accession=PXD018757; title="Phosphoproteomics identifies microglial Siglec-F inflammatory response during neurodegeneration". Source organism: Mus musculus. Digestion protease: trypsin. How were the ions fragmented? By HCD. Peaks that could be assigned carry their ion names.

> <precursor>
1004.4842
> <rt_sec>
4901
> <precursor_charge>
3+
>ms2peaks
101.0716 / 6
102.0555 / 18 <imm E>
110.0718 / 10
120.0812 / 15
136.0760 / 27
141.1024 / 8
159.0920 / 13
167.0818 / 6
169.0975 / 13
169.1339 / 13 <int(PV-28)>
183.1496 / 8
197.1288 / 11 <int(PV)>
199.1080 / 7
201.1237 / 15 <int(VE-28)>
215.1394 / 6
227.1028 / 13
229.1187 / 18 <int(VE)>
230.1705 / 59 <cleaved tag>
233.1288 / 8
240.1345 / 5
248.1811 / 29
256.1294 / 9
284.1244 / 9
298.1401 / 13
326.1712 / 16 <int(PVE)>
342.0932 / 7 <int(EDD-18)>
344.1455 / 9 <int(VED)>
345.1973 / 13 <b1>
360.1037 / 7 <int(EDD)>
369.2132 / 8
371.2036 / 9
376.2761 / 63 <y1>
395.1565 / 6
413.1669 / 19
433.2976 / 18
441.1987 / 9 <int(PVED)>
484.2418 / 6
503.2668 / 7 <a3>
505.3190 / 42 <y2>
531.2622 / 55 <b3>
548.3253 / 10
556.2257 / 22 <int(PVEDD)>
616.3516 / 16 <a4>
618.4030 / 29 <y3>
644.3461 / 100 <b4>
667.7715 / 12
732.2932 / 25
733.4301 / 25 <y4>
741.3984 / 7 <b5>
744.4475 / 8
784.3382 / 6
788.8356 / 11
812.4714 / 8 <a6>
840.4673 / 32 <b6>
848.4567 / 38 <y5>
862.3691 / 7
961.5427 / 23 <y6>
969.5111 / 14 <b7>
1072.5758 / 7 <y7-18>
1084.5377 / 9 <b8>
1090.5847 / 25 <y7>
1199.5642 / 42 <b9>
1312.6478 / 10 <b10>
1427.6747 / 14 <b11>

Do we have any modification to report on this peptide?
Yes. Modification list: a TMT 6/10/11-plex tag on the N-terminus, phosphorylation on S13 and a TMT 6/10/11-plex tag on K22.

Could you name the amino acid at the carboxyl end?
That is lysine (K).

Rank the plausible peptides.
1) (tmt)-DGELPVEDDIDLS(ph)DVELDDLEK(tmt): 99%

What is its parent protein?
Protein disulfide-isomerase A6 (Pdia6, Q922R8), residues 416 to 437.

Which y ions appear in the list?
y1, y2, y3, y4, y5, y6 and y7.

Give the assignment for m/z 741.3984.
The peak at m/z 741.3984 is the ion b5, which here means the first 5 residues (DGELP), charge 1+.

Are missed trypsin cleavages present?
None present.